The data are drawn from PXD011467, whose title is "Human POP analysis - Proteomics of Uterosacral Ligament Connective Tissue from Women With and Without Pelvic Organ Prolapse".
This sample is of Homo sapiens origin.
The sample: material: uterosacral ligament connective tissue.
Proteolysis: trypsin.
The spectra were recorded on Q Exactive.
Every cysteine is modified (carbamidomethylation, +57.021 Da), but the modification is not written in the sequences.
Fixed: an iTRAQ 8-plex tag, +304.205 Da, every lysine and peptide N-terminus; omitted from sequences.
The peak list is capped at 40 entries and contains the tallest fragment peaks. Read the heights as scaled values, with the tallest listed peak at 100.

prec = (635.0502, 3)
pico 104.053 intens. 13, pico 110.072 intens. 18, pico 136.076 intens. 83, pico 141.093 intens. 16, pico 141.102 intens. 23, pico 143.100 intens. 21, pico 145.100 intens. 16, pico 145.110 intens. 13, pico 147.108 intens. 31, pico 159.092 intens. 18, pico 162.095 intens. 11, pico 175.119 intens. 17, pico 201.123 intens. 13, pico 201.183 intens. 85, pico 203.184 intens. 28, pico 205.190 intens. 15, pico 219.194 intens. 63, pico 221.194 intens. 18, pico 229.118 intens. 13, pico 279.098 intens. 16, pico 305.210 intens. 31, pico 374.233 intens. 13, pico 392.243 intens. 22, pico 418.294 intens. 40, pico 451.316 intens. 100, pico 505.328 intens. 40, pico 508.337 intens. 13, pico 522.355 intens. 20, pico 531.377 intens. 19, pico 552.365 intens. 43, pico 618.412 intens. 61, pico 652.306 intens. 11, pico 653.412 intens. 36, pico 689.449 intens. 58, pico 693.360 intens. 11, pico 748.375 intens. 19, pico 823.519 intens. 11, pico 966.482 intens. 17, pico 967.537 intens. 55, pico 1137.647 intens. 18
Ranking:
1) SLLAYDLGLTTK - confident
Mods: only the fixed ones
Theoretical neutral mass: 1902.1287 Da
Precursor error: +0.0 ppm
Share of listed intensity explained: 51%
Cleavages seen: 10 of 11
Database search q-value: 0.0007
Protein match: Myeloid cell nuclear differentiation antigen (MNDA, P41218)
Residues: 27-38
Protein's organism: Homo sapiens
Fragment annotation: y1 +K 451.316, y2 +T 552.365, y3 +T 653.412, y5 +GL 823.519, b1 +S 392.243, b2 +L 505.328, b3 +L 618.412, b4 +A 689.449, b6 +YD 967.537, b8 +LG 1137.647, DL-CO internal 201.123, DL internal 229.118, YD internal 279.098, immonium Y 136.076, whole tag 305.210